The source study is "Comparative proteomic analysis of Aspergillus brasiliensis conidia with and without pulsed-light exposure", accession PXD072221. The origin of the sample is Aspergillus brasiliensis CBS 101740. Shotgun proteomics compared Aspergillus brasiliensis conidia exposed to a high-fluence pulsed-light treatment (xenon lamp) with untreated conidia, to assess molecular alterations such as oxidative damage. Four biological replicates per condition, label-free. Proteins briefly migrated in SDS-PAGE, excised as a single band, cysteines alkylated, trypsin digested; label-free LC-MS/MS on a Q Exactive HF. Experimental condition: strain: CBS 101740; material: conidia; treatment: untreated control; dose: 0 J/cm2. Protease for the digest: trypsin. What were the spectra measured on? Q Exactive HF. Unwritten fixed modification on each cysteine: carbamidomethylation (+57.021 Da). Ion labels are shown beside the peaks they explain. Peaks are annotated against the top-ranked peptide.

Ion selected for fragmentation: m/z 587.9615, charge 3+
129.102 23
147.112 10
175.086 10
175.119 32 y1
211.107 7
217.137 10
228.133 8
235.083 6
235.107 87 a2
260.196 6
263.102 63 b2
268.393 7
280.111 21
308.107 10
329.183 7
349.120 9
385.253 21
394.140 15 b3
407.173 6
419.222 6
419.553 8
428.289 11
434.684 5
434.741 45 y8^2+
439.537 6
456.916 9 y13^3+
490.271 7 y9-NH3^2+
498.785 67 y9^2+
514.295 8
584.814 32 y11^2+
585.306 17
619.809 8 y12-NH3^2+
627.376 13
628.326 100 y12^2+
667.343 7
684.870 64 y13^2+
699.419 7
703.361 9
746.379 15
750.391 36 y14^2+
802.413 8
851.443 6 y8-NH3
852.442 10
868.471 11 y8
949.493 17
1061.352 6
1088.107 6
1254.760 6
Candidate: DFMLSGDKPPNAASRR
Estimated confidence: highly likely, 90%
Elemental formula: C74H120N24O24S
Theoretical neutral mass: 1760.8628 Da
Precursor error: -0.1 ppm
Share of listed intensity explained: 64%
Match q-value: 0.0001
Protein: linoleate 8R-lipoxygenase (ASPBRDRAFT_127895, A0A1L9UH05)
Position in protein: 695-710
Protein's organism: Aspergillus brasiliensis
Residues whose order the peaks leave open: D1-F2, G6-D7, P9-R15